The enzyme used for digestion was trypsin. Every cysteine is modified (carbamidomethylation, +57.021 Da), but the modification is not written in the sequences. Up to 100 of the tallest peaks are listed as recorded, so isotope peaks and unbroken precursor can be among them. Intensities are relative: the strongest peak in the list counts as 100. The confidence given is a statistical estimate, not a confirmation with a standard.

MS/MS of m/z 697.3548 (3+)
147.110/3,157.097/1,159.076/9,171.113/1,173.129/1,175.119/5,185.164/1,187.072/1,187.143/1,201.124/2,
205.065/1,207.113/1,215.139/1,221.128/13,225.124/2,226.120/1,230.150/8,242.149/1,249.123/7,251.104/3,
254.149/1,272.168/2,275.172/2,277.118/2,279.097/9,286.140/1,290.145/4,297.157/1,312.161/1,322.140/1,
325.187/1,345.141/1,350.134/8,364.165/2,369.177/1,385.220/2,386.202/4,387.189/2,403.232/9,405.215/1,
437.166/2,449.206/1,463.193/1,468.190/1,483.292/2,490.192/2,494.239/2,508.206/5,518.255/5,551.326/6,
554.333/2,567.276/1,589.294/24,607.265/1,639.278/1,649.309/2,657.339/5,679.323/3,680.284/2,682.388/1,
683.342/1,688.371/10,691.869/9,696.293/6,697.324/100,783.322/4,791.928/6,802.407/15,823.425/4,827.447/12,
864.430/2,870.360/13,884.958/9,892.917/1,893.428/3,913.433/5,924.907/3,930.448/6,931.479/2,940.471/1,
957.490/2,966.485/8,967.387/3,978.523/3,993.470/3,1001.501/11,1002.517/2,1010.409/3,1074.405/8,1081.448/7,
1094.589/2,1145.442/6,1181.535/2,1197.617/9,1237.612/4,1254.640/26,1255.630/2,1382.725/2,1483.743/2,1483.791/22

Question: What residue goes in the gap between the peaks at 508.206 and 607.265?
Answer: The peaks are 99.059 apart, matching valine (V) with residue mass 99.068.

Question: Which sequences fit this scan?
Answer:
1. SAYDAVTKGPVAQNVADQGAK [high]

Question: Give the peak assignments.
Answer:
y1 147.11
y3 275.17
y4 403.23
y5 518.26
y6 589.29
y7 688.37
y8 802.41
y9 930.45
y10 1001.50
y12 1197.62
y13 1254.64
y14 1382.73
y14(2+) 691.87
y15 1483.79
y16(2+) 791.93
y17(2+) 827.45
y18(2+) 884.96
y19(2+) 966.49
b2 159.08
b3 322.14
b4 437.17
b5 508.21
b6 607.27
b9 893.43
y2-NH3 201.12
y4-H2O 385.22
y4-NH3 386.20
y6-H2O(2+) 286.14
y9-NH3 913.43
y13-NH3 1237.61
y19-H2O(2+) 957.49
b5-H2O 490.19
b15-H2O 1483.74
int. AV 171.11
int. DA 187.07
int. TK 230.15
int. YD-CO 251.10
int. GPV 254.15
int. YD 279.10
int. GPVA 325.19
int. AYD 350.13
int. DAVT 387.19

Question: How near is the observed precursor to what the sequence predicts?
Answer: Theoretical m/z 697.3553; mass error -0.7 ppm.

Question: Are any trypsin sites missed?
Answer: Count: 1. Location: after K8.

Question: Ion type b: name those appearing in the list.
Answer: b2, b3, b4, b5, b6 and b9.